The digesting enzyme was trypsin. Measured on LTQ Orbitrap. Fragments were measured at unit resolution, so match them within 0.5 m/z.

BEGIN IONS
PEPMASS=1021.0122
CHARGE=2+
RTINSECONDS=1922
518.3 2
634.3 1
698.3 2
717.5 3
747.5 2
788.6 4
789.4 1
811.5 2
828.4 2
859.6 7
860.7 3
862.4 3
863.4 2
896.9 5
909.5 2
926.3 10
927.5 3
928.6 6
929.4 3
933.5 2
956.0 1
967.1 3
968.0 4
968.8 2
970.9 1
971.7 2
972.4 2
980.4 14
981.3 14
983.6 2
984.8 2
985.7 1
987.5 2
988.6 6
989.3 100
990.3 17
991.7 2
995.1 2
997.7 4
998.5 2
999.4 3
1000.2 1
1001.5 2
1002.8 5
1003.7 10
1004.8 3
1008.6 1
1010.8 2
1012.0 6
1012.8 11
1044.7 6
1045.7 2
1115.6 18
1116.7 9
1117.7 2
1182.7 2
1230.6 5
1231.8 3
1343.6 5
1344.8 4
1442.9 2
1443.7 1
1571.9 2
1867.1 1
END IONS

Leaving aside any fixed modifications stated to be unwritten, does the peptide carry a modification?
Yes, the peptide carries oxidation on M4.

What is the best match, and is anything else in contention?
ANHM(+15.99)EVLDAGKAAAQTLER - 99%

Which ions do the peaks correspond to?
y_4 518.3, y_6 717.5, y_7 788.6, y_8 859.6, y_9 987.5, y_10 1044.7, y_11 1115.6, y_12 1230.6, y_13 1343.6, y_15 1571.9, y_17^2 928.6, b_8 926.3, b_9 997.7, b_11 1182.7, b_8-17 909.5, b_9-17 980.4, prec-18^2 1012.0, y_8 M+1 860.7, b_8 M+1 927.5, b_9 M+1 998.5, y_10 M+1 1045.7, y_11 M+1 1116.7, y_13 M+1 1344.8

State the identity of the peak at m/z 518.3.
m/z 518.3 is y_4: the last 4 residues (TLER), charge 1+.

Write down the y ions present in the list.
y4, y6, y7, y8, y9, y10, y11, y12, y13, y15 and y17.